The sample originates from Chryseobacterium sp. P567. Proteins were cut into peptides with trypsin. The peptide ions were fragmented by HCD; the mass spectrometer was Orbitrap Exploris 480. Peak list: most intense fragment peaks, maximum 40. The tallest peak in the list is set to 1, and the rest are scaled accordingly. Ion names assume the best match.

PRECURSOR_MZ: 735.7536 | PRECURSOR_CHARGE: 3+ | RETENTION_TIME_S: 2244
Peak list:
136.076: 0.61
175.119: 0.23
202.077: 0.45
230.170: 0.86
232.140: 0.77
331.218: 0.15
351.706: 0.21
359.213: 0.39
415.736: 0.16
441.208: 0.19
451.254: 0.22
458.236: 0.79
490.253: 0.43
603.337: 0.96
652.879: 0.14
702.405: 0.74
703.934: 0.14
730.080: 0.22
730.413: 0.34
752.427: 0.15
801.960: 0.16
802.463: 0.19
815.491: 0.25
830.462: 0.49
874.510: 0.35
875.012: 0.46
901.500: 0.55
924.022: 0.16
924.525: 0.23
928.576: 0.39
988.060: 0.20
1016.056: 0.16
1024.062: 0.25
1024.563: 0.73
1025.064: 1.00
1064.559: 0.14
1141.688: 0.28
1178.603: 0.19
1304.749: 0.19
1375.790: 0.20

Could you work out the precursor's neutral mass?
Using (m/z − 1.00728) × 3, the mass is 2204.239 Da.

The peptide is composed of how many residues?
15 residues in total.

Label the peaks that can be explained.
  175.119 y1 +R
  232.140 y2 +G
  458.236 y4 +PE
  815.491 y5 +K(+229.16)
  928.576 y6 +L
  1141.688 y8 +NV
  1304.749 y9 +Y
  652.879 y9 2+
  1375.790 y10 +A
  752.427 y11 2+ +Q
  801.960 y12 2+ +V
  924.022 y14 2+ +ML
  359.213 b1 +(+229.16)-E
  490.253 b2 +M
  603.337 b3 +L
  702.405 b4 +V
  830.462 b5 +Q
  901.500 b6 +A
  1064.559 b7 +Y
  1178.603 b8 +N
  874.510 b11 2+ +VLK(+229.16)
  441.208 y4-NH3
  331.218 a1
  802.463 a5
  730.080 parent-NH3 3+
  136.076 Y immonium
  230.170 intact tag
  730.413 parent-NH3 3+ isotope
  875.012 b11 2+ isotope
  924.525 y14 2+ isotope

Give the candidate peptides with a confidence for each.
(+229.16)-EMLVQAYNVLK(+229.16)PEGR
Confidence: 99%

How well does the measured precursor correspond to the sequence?
Using the theoretical m/z of 735.7537, one obtains an error of -0.2 ppm.